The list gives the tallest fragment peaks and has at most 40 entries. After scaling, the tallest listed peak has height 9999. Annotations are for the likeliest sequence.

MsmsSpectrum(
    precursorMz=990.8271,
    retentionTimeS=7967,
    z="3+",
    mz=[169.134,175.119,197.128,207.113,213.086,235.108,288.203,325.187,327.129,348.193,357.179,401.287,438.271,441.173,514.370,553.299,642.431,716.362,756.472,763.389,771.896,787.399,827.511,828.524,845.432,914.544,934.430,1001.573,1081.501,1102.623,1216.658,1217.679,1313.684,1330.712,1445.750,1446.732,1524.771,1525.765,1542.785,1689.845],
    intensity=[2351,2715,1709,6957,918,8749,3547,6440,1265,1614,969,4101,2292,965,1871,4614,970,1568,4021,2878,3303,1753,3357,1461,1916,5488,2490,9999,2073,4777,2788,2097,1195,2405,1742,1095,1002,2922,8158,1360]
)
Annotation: 175.12 (y1), 288.20 (y2), 401.29 (y3), 514.37 (y4), 642.43 (y5), 756.47 (y6), 827.51 (y7), 914.54 (y8), 1001.57 (y9), 1102.62 (y10), 1216.66 (y11), 1330.71 (y12), 1445.75 (y13), 1542.79 (y14), 771.90 (y14++), 1689.85 (y15), 845.43 (y15++), 235.11 (b2), 348.19 (b3), 1313.68 (y12-NH3), 1524.77 (y14-H2O), 763.39 (y14-NH3++), 207.11 (a2), 169.13 (internal PV-CO), 197.13 (internal PV), 213.09 (internal PD), 325.19 (internal PVQ), 327.13 (internal PDN), 357.18 (internal QLD), 438.27 (internal IPVQ), 441.17 (internal PDNN), 553.30 (internal PVQLD), 716.36 (internal PVQLDY)
Peptide matches:
  SFIPVQLDYAM(ox)FPDNNTSSANQIILR [70%]
  SFIPVQLDYAM(ox)FPDNNTSSANQIIIR [25%]
Mass alone cannot separate the I and L versions.
Measured neutral mass: 2969.459 Da

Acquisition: Conditions of this sample: organism: Bdellovibrio bacteriovorus; material: cells; extract: whole cell extract; method: Q Exactive, HCD, 120 min gradient. Proteins were proteolysed with trypsin. Tandem mass spectra were obtained by HCD.